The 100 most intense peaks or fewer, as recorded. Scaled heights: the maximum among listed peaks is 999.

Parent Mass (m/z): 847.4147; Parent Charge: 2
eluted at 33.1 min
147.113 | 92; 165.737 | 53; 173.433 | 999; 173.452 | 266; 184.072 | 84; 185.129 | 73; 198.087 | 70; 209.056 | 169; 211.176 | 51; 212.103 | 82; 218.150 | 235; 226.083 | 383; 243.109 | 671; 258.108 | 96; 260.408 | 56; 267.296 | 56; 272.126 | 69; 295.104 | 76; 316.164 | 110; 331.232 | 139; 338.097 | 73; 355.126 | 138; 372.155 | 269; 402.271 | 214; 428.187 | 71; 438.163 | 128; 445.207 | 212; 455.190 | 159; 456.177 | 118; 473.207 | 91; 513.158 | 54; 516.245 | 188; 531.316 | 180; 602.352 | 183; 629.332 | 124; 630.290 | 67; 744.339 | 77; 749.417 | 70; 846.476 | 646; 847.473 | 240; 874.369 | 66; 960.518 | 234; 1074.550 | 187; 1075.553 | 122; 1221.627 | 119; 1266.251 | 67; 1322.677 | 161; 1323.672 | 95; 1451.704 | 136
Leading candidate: NQETFNNPFAEALAK (0.99)
Calculated mass: 1692.8107 Da
Precursor mass error: +2.4 ppm
Bonds covered: 12 of 14
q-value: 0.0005
Precursor neutral mass: 1692.815 Da
Residues whose order the peaks leave open: N1-Q2, N7-P8
Peak labels: y1 147.113 | internal AL 185.129 | internal NP 212.103 | y2 218.150 | b2-NH3 226.083 | b2 243.109 | internal QE 258.108 | internal AEA 272.126 | internal PFA 316.164 | y3 331.232 | b3-NH3 355.126 | b3 372.155 | y4 402.271 | a4 445.207 | b4-H2O 455.190 | b4-NH3 456.177 | b4 473.207 | internal PFAEA 516.245 | y5 531.316 | y6 602.352 | internal PFAEAL 629.332 | y7 749.417 | y9 960.518 | y10 1074.550 | y10 isotope 1075.553 | y11 1221.627 | y12 1322.677 | y12 isotope 1323.672 | y13 1451.704

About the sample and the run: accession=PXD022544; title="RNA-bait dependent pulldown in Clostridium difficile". Species sampled: Clostridioides difficile 630. RNA-binding proteins of Clostridium difficile strain 630 were captured from cell lysate with biotinylated bait RNAs on streptavidin beads and identified by mass spectrometry. Recorded for this sample: strain: 630; material: cell lysate; extract: RNA-bait pull-down eluate (streptavidin beads). Proteins were cut into peptides with trypsin. Mass spectrometer: Orbitrap Fusion. Fragmentation method: HCD.